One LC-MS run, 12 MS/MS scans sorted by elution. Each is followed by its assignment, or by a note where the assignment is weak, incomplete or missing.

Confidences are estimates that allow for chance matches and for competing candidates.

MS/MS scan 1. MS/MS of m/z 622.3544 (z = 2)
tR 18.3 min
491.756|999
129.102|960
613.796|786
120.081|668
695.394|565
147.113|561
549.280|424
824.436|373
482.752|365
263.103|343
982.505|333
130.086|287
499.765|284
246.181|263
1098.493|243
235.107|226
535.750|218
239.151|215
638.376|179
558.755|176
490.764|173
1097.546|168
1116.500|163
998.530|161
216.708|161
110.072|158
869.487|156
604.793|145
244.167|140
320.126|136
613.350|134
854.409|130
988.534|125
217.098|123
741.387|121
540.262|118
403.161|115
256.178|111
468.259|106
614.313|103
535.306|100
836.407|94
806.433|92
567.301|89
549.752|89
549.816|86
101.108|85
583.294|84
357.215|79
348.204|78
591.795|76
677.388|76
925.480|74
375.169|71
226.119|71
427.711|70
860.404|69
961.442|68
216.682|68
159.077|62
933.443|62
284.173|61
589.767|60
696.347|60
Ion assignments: immonium K (101.108), y1-H2O (129.102), y1-NH3 (130.086), y1 (147.113), b2-NH3 (239.151), y2 (246.181), b2 (256.178), y3-H2O (357.215), b4 (468.259), b9-H2O^2 (490.764), b9^2 (499.765), prec-H2O^2 (613.350), PDATTK internal (614.313), b7 (741.387), b8 (869.487), y9 (988.534), b9 (998.530)
Best match: VRPDATTKEVK (0.99)
Modifications: none; Elemental formula: C53H94N16O18; Calculated mass: 1242.6932 Da; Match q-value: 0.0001

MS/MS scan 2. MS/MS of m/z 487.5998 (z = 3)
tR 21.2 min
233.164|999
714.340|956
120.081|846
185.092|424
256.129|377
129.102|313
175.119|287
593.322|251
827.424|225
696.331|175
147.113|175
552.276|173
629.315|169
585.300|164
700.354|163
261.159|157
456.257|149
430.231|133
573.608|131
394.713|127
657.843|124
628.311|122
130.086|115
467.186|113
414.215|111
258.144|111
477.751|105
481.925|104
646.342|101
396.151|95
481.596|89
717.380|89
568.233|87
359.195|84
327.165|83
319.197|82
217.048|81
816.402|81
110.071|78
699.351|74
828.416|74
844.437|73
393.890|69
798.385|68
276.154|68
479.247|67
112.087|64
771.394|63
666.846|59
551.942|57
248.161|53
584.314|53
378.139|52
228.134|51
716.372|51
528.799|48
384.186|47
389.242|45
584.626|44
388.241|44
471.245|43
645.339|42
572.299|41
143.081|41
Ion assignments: immonium R-NH3 (112.087), immonium F (120.081), y1-H2O (129.102), y1-NH3 (130.086), y1 (147.113), y2-H2O (258.144), y2 (276.154), prec-H2O^3 (481.596), prec-NH3^3 (481.925), b8^2 (528.799), b9-H2O^2 (584.314), b9^2 (593.322), b10^2 (657.843), b5-H2O (700.354)
Best match: ERRFEKPLEEK (0.90)
Modifications: none; Elemental formula: C64H105N19O20; Calculated mass: 1459.7783 Da; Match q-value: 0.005

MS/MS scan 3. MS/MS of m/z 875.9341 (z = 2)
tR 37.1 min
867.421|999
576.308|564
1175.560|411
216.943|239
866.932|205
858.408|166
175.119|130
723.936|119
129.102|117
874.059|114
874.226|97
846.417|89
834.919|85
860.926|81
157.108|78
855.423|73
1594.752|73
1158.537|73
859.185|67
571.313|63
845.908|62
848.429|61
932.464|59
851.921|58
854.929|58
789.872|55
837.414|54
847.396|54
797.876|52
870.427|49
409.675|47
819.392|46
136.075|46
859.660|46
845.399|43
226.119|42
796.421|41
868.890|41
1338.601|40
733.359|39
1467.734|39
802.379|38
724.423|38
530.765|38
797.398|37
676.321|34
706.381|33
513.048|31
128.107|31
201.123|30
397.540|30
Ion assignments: immonium Y (136.075), y1-H2O (157.108), y1 (175.119), SI internal (201.123), b8^2 (530.765), y6 (576.308), y14^2 (797.876), b6-NH3 (802.379), b6 (819.392), prec-H2O^2 (866.932), prec-NH3^2 (867.421), b7 (932.464), b9-NH3 (1158.537), b9 (1175.560), y14 (1594.752)
Best match: RQFYHSIQDLSGGSR (0.90)
Modifications: none; Elemental formula: C75H115N25O24; Calculated mass: 1749.8547 Da; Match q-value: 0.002

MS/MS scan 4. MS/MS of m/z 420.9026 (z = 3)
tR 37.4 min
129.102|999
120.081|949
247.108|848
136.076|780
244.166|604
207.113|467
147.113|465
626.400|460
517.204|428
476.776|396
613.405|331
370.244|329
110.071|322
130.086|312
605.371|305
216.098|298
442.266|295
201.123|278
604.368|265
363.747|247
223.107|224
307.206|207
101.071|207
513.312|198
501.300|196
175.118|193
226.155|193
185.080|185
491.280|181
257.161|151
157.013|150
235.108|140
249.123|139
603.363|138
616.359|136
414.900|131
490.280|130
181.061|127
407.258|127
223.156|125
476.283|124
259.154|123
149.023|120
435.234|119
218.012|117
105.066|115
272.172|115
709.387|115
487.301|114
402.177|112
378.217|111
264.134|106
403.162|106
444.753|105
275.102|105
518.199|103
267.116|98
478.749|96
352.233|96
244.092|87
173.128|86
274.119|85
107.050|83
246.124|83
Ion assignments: a1 (101.071), y1-H2O (129.102), y1-NH3 (130.086), immonium Y (136.076), y1 (147.113), y2-H2O (226.155), y2 (244.166), GAK internal (257.161), a2 (264.134), b2-H2O (274.119), b2-NH3 (275.102), y6^2 (307.206), y7^2 (363.747), LGAK internal (370.244), y10^3 (378.217), b3-H2O (402.177), b3-NH3 (403.162), prec-H2O^3 (414.900), y9-H2O^2 (476.283), y9-NH3^2 (476.776), b4-H2O (517.204), y6 (613.405)
Best match: QYQDLGAKIPK (0.90)
Modifications: none; Elemental formula: C57H93N15O17; Calculated mass: 1259.6874 Da; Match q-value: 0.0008

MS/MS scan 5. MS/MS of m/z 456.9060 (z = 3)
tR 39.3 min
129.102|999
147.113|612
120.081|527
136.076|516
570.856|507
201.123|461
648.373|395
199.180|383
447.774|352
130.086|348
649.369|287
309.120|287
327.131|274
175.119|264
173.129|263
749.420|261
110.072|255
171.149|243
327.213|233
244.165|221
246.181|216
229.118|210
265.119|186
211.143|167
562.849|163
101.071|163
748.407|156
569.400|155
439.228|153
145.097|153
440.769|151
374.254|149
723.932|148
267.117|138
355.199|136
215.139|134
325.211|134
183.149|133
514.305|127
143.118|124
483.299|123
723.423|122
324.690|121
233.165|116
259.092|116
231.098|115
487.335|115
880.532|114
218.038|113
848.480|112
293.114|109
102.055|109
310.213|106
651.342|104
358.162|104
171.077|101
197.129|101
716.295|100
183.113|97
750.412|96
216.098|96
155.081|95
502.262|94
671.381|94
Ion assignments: immonium E (102.055), immonium F (120.081), y1-H2O (129.102), y1-NH3 (130.086), immonium Y (136.076), y1 (147.113), a2 (201.123), b2 (229.118), y5^2 (324.690), PEK internal (355.199), b3 (358.162), y5 (648.373), y6 (749.420)
Best match: VEEYVTPEKFK (0.99)
Modifications: none; Elemental formula: C64H97N13O20; Calculated mass: 1367.6973 Da; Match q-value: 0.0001

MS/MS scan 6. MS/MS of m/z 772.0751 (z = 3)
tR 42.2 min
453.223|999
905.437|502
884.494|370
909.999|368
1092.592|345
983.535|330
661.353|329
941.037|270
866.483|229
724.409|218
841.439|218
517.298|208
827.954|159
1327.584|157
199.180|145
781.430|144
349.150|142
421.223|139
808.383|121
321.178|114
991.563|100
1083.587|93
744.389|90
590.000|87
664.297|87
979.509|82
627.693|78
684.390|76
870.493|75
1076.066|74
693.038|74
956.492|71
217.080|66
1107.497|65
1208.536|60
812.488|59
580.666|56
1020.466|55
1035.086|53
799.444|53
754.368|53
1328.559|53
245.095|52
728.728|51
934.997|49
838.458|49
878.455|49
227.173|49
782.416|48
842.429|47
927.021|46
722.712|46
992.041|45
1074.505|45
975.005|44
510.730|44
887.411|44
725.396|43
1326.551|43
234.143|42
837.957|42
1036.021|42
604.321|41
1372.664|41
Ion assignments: b3 (349.150), y14^2 (724.409), y15^2 (781.430), y17^2 (866.483), y18^2 (909.999), y19^2 (983.535), y21^2 (1076.066)
Best match: YGQFSGLNPGGRPITPPRNSAK (0.90)
Modifications: none; Elemental formula: C102H160N32O30; Calculated mass: 2313.1978 Da; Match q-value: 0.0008

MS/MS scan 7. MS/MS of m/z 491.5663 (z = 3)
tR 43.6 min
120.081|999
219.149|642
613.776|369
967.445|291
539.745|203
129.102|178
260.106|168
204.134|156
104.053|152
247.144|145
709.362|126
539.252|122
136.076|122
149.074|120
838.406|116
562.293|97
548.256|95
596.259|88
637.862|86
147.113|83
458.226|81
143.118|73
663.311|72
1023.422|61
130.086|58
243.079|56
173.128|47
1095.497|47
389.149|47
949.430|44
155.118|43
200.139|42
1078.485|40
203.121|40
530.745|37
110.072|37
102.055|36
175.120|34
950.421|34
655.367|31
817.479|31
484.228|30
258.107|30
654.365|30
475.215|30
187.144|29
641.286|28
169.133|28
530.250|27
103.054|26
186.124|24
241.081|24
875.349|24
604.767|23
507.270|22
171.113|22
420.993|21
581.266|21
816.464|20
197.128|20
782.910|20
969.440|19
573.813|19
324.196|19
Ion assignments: immonium E (102.055), immonium M (104.053), immonium F (120.081), y1-H2O (129.102), y1-NH3 (130.086), y1 (147.113), y2-H2O (186.124), y2 (204.134), a2 (219.149), b2 (247.144), QE internal (258.107), MQ internal (260.106), MQE internal (389.149), y8^2 (484.228), y9-H2O^2 (539.252), y9-NH3^2 (539.745), y9^2 (548.256), y5 (562.293), y10-H2O^2 (604.767), y10^2 (613.776), y11^2 (663.311), y6 (709.362), y7 (838.406), y8-H2O (949.430), y8-NH3 (950.421), y8 (967.445), y9-NH3 (1078.485), y9 (1095.497)
Best match: FVMQEEFSRDGK (0.99)
Modifications: none; Elemental formula: C64H97N17O21S; Calculated mass: 1471.6766 Da; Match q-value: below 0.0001

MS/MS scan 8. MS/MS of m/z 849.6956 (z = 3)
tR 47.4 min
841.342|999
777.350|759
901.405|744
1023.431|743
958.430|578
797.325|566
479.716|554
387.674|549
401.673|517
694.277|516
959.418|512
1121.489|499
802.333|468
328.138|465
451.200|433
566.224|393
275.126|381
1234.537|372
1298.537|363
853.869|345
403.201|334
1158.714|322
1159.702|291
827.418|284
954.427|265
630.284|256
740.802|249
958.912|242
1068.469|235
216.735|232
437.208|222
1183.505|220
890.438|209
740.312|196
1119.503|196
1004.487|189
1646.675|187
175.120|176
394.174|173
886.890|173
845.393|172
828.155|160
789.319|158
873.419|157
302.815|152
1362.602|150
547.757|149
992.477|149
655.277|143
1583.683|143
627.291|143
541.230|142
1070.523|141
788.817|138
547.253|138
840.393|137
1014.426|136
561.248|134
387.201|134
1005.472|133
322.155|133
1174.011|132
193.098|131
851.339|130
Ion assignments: y1 (175.120), b2 (275.126), y2 (322.155), b5^2 (328.138), y3-CH4SO (387.201), b3-H2O (394.174), b6^2 (401.673), y3 (451.200), b8^2 (479.716), b4 (541.230), b9^2 (561.248), y4 (566.224), y5-CH4SO (630.284), b5 (655.277), y5 (694.277), b12^2 (740.312), y6-CH4SO (777.350), b13-NH3^2 (788.817), b13-NH3^2 iso1 (789.319), b13^2 (797.325), b6 (802.333), y6 (841.342), b14^2 (853.869), y7-CH4SO (890.438), b7 (901.405), y7 (954.427), b8 (958.430), y8 (1068.469), y9-CH4SO (1119.503), b9 (1121.489), y9 (1183.505), y10-CH4SO (1234.537), y10 (1298.537), y13 (1646.675)
Best match: HHHENFVGYQDDNLFQDEM(+15.99)R (0.99)
Modifications: oxidation on M19; Elemental formula: C109H151N33O37S; Calculated mass: 2546.0669 Da; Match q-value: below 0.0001

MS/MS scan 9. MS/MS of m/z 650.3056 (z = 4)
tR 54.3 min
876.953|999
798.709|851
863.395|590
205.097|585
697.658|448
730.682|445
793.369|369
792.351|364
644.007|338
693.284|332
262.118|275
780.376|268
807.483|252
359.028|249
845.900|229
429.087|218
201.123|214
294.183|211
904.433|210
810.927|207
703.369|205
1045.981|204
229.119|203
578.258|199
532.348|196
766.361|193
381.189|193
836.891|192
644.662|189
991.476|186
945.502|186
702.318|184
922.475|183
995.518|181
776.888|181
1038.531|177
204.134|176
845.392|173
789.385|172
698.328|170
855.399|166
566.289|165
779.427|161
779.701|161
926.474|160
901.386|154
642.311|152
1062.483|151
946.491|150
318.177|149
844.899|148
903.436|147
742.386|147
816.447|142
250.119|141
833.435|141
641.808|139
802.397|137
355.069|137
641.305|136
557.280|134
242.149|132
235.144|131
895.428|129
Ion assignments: y2 (204.134), b2 (205.097), b3 (262.118), y3 (318.177), y5 (578.258), y6 (693.284), y18^3 (697.658), y19^3 (730.682), y20^3 (779.701), y7 (792.351), y21^3 (798.709), y8-H2O (845.392), y15-H2O^2 (855.399), y8 (863.395), b16-NH3^2 (895.428), y9 (991.476), y18^2 (1045.981)
Best match: GFGFVSFERHEDAQKAVDEMNGK (0.99)
Modifications: none; Elemental formula: C113H168N32O37S; Calculated mass: 2597.1969 Da; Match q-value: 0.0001

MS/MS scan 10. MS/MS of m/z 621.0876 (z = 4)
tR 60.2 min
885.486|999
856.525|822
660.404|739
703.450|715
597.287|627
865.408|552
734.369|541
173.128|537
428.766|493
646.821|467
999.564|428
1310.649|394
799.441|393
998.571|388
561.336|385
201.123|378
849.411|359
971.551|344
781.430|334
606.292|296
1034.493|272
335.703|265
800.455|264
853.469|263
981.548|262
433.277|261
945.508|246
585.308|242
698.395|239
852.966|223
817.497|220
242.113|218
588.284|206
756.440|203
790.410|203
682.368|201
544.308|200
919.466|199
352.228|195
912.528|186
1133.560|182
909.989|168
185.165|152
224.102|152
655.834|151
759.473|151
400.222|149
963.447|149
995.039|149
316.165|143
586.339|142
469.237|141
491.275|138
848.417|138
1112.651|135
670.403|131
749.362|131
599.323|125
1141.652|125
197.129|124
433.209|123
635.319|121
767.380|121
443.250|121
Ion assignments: PGS-H2O internal (224.102), PGS internal (242.113), PAF internal (316.165), y6^2 (352.228), PGSLN internal (469.237), y11^2 (586.339), b10-H2O^2 (597.287), b10^2 (606.292), b11-H2O^2 (646.821), b11^2 (655.834), y13-H2O^2 (670.403), y6 (703.450), b14-H2O^2 (767.380), y7-NH3 (800.455), y7 (817.497), b11 (1310.649)
Best match: (+42.01)-SEPHRVQFTSVPGSLNPAFLKK (0.60)
Probable co-eluting peptide: VTNRNITLSLVANPSHLEAVDPVVQGKTK (5+, m/z 620.95): b2 (201.123), y4 (433.277), y5 (561.336), b5 (585.308), y6 (660.404), b6 (698.395), y7 (759.473), b7 (799.441), y8 (856.525), b8 (912.528), y9 (971.551), b9 (999.564), y11 (1141.652)

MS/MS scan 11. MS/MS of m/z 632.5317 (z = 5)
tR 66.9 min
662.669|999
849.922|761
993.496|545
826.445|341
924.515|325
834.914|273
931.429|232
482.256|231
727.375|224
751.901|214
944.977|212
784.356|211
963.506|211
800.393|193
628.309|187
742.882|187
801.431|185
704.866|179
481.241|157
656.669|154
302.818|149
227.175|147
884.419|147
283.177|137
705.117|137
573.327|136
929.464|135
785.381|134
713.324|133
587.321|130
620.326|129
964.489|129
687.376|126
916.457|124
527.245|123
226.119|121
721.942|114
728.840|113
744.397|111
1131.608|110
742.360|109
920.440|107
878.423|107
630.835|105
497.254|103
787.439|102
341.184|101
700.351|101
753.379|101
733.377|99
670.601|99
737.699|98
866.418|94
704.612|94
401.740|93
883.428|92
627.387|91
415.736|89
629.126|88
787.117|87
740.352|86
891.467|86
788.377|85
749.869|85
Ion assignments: b4 (481.241), b8^2 (482.256), b10^2 (587.321), b5 (628.309), prec-NH3^5 (629.126), y17^3 (662.669), y18^3 (700.351), b6 (727.375), b7 (826.445), y15^2 (916.457), y16^2 (944.977), b8 (963.506), y17^2 (993.496), y9 (1131.608)
Best match: (+42.01)-TSIHFVVHPLPGTEDQLNDRLREVSEK (0.90)
Modifications: acetylation on the N-terminus; Elemental formula: C138H220N40O45; Calculated mass: 3157.6156 Da; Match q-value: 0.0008

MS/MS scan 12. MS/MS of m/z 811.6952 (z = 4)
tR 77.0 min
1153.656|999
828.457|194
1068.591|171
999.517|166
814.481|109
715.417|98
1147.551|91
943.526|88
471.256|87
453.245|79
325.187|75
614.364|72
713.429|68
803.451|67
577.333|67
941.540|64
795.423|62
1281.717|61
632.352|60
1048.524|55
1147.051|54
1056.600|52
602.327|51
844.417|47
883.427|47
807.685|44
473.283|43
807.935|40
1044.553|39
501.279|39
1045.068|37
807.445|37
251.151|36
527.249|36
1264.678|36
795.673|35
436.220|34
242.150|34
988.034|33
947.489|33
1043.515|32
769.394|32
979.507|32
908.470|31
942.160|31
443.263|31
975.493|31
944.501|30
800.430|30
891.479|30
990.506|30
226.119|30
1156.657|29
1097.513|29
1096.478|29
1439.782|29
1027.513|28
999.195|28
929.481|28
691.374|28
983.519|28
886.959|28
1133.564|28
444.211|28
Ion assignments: prec-NH3^4 (807.445), y7 (828.457), b15^2 (886.959), b7 (891.479), y8 (941.540), b17-NH3^2 (979.507), y18^2 (988.034), b18^2 (1044.553), y10 (1156.657)
Best match: QVERHLQHQLGGFLETTLSKLPNLESLR (0.60)

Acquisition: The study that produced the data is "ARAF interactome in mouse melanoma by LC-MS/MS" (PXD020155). Sample: Mus musculus. Experimental condition: strain: NRAS-mutated mouse melanoma cells; material: cultured melanoma cells; medium: HAM F-12 with 10% fetal bovine serum; extract: anti-ARAF immunoprecipitation, on-bead tryptic digest. Digestion of the proteins employed trypsin. The spectra come from Q Exactive HF-X, and fragmentation was by HCD.